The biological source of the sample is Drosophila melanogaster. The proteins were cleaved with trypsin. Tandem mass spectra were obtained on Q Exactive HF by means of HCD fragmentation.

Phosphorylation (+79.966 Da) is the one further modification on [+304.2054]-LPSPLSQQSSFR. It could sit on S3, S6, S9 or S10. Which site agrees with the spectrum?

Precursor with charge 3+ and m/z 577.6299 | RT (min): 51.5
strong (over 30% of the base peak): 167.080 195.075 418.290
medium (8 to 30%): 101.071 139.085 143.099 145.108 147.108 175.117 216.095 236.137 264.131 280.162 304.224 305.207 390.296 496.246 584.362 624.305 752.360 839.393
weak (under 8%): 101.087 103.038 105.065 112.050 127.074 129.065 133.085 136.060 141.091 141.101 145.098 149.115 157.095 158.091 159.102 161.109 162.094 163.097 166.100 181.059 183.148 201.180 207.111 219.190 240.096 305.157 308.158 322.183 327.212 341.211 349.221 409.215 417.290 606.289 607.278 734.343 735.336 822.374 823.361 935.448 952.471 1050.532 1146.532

Placement on S3 fits y7 at 839.393 and y8 at 952.471; placement on S6 does not. For y4 at 496.246, y5 at 624.305 and y7 at 839.393, S3 gives a match and placement on S9 gives none. Placement on S3 fits y4 at 496.246, y5 at 624.305 and y7 at 839.393; placement on S10 does not. The modification lies on S3, hence [+304.2054]-LPS[+79.9663]PLSQQSSFR.

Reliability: 99%
Fragment assignments: 175.117: y1; 322.183: y2; 409.215: y3; 496.246: y4; 624.305: y5; 752.360: y6; 839.393: y7; 952.471: y8; 418.290: b1; 158.091: y1-NH3; 305.157: y2-NH3; 606.289: y5-H2O; 607.278: y5-NH3; 734.343: y6-H2O; 735.336: y6-NH3; 822.374: y7-NH3; 935.448: y8-NH3; 584.362: b3-H3PO4; 390.296: a1; 216.095: SQ internal; 101.071: Q immonium; 305.207: tag ion